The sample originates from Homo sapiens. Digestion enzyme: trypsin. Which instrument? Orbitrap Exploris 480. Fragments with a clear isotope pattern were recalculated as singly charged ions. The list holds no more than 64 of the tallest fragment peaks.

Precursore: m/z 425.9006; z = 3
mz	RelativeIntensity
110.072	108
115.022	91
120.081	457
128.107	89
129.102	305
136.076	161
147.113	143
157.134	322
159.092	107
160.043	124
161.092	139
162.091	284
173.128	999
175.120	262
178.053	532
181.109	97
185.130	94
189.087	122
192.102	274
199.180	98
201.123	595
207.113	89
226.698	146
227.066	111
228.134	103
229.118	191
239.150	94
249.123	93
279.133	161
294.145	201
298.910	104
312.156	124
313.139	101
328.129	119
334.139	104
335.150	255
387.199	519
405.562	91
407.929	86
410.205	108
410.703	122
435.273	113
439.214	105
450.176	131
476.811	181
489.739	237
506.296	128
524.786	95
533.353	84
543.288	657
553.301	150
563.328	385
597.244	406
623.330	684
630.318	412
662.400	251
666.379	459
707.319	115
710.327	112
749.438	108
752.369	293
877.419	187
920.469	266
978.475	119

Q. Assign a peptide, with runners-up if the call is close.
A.
1) VQKPIIFDC[Carbamidomethyl]R (0.99)

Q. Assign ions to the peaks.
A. 175.120 y1, 335.150 y2, 450.176 y3, 597.244 y4, 710.327 y5, 920.469 y7, 524.786 y8^2, 228.134 b2, 435.273 b4-18, 120.081 F immonium

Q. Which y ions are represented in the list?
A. y1, y2, y3, y4, y5, y7 and y8.